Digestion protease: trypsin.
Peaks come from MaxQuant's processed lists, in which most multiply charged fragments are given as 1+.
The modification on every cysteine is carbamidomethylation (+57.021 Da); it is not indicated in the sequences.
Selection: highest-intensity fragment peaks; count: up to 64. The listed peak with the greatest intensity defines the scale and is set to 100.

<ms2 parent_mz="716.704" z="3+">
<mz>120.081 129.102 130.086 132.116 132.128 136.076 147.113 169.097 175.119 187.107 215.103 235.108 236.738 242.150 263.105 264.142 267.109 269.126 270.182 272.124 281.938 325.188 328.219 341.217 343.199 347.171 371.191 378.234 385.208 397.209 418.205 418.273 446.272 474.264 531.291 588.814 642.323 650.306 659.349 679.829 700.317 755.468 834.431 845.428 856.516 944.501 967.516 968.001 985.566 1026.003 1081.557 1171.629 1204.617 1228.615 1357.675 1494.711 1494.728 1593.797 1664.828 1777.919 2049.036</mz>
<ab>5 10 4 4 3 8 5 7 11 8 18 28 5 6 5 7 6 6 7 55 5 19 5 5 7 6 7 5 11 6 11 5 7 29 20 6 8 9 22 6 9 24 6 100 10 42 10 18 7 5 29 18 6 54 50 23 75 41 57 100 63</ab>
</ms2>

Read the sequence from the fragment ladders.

Since the precursor at m/z 716.704 has charge 3+, its neutral mass is 2147.090 Da.

The y series goes from the C-terminus, and its starting value is water plus a proton (19.018):
y1 175.119: +156.101 = R
y3 347.171: +172.052 = possibly D + G
y4 418.205: +71.034 = A
y5 531.291: +113.086 = L/I
y6 659.349: +128.058 = Q
y7 845.428: +186.079 = W
y8 944.501: +99.073 = V
y9 1081.557: +137.056 = H
y10 1228.615: +147.058 = F
y11 1357.675: +129.060 = E
y12 1494.728: +137.053 = H
y13 1593.797: +99.069 = V
y14 1664.828: +71.031 = A
y15 1777.919: +113.091 = L/I
y? 2049.036: +271.117 = possibly D + R
From the end of the y ladder to the whole peptide (MH+): 99.06 = V

b ladder (N-terminus first), start = proton (1.007):
b2 215.103: +214.096 = possibly D + V
b3 272.124: +57.021 = G
b4 371.191: +99.067 = V
b? 1204.617: +833.426 = a gap that this step does not resolve

Between the cleavages of b 215.103 and y 2049.036, by the precursor mass: 115.03 = D

Combined: VDGVLAVHEFHVWQLA[172.052 Da]R. These steps give only the mass of each gap. Each L may be isoleucine.

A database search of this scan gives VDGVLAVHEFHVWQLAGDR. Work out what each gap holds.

GD accounts for the 172.052 gap (calc. 172.048).
Calculated mass 2147.091 Da; observed 2147.090 Da.

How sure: almost certain
Peak assignments:
120.081 → imm F
175.119 → y1+
187.107 → a2+
215.103 → b2+
242.150 → int(QL)
267.109 → int(HE)
270.182 → int(GVL)
272.124 → b3+
341.217 → int(GVLA)
343.199 → a4+
347.171 → y3+
371.191 → b4+
385.208 → int(DGVL)
418.205 → y4+
531.291 → y5+
642.323 → y6-NH3+
659.349 → y6+
845.428 → y7+
944.501 → y8+
967.516 → y17++
1081.557 → y9+
1204.617 → b11+
1228.615 → y10+
1357.675 → y11+
1494.728 → y12+
1593.797 → y13+
1664.828 → y14+
1777.919 → y15+
2049.036 → y18+